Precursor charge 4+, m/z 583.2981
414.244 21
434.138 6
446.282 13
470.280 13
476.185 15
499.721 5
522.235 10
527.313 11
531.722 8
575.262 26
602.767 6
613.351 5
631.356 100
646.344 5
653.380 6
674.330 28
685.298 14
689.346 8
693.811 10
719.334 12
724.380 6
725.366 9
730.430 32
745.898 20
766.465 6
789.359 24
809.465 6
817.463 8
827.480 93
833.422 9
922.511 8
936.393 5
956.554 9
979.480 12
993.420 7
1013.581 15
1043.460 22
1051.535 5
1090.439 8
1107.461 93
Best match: RGM[Oxidation]DVVDM[Oxidation]GNPLSVPVGGATLGR, 99%
Formula: C96H164N30O33S2 | Matched intensity: 73% | Bond coverage: 12 of 22 | Precursor neutral mass: 2329.163 Da
Explained peaks:
414.244 21 y9²⁺
434.138 6 internal DM[Oxidation]GN
446.282 13 y4
470.280 13 ?
476.185 15 ?
499.721 5 ?
522.235 10 ?
527.313 11 ?
531.722 8 ?
575.262 26 b5
602.767 6 b11²⁺
613.351 5 y7-H2O
631.356 100 y7
646.344 5 ?
653.380 6 ?
674.330 28 b6
685.298 14 ?
689.346 8 ?
693.811 10 b13-H2O²⁺
719.334 12 ?
724.380 6 ?
725.366 9 b7-CH4SO
730.430 32 y8
745.898 20 ?
766.465 6 ?
789.359 24 b7
809.465 6 y9-H2O
817.463 8 ?
827.480 93 y9
833.422 9 ?
922.511 8 ?
936.393 5 b8
956.554 9 ?
979.480 12 ?
993.420 7 b9
1013.581 15 y11
1043.460 22 b10-CH4SO
1051.535 5 ?
1090.439 8 b10-NH3
1107.461 93 b10

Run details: This sample is of Arabidopsis thaliana origin. Experimental condition: strain: Col-0; time: 2.5 weeks growth; medium: soil, 16 hour photoperiod. The enzyme used for digestion was trypsin. Measured on Q Exactive.